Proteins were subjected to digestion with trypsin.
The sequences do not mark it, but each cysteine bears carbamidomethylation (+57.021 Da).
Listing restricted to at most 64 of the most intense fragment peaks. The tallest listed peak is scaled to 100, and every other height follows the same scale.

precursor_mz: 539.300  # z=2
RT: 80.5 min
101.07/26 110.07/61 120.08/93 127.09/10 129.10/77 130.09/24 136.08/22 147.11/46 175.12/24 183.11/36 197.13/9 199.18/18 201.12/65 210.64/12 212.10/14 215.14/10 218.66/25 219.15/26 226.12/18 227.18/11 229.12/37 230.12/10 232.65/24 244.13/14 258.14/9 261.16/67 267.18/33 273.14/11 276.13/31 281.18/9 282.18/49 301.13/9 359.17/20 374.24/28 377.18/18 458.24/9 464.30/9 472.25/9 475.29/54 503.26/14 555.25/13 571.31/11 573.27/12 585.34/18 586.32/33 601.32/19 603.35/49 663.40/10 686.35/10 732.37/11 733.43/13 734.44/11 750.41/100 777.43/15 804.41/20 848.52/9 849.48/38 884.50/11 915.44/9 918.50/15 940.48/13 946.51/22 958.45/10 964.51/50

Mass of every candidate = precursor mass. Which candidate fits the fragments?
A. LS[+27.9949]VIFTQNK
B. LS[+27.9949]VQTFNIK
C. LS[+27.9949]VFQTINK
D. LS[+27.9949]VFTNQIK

Choose C, LS[+27.9949]VFQTINK. Matches among the b and y ions: 6 for A, 7 for B, 9 for C and 6 for D.

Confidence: probable, 85%
What each peak is:
mz,ion
101.07,Imm-Q
120.08,Imm-F
129.10,y1-H2O+
130.09,y1-NH3+
147.11,y1+
197.13,internal-TI-H2O
201.12,a2+
215.14,internal-TI
229.12,b2+
244.13,y2-NH3+
261.16,y2+
276.13,internal-FQ
359.17,internal-FQT-H2O
374.24,y3+
377.18,internal-FQT
475.29,y4+
585.34,y5-H2O+
586.32,y5-NH3+
603.35,y5+
686.35,b6-H2O+
750.41,y6+
849.48,y7+
946.51,y8-H2O+
964.51,y8+